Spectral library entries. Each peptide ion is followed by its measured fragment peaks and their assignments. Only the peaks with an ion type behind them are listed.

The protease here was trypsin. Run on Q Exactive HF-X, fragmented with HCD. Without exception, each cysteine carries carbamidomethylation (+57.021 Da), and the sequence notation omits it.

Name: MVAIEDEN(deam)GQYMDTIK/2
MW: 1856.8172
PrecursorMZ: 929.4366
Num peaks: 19
129.104 547 y1-H2O
147.115 132 y1
203.124 488 a2
231.120 605 b2
302.158 999 b3
314.173 72 internal AIE
361.248 92 y3
387.249 148 a4
415.244 118 b4
476.282 116 y4
607.319 128 y5
770.383 121 y6
955.474 166 y8
1053.471 94 y9-NH3
1070.497 349 y9
1199.537 168 y10
1314.570 328 y11
1425.584 107 y12-H2O
1443.609 358 y12
Confidence in the match: probable, 90%

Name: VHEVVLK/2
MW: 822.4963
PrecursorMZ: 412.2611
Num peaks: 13
110.073 222 imm(H)
129.104 781 y1-H2O
130.088 560 y1-NH3
147.115 999 y1
209.143 74 a2
237.138 254 b2
260.201 146 y2
362.726 773 y6 2+
366.182 148 b3
465.252 223 b4
564.321 114 b5
587.385 261 y5
724.443 80 y6
Confidence in the match: secure, 99%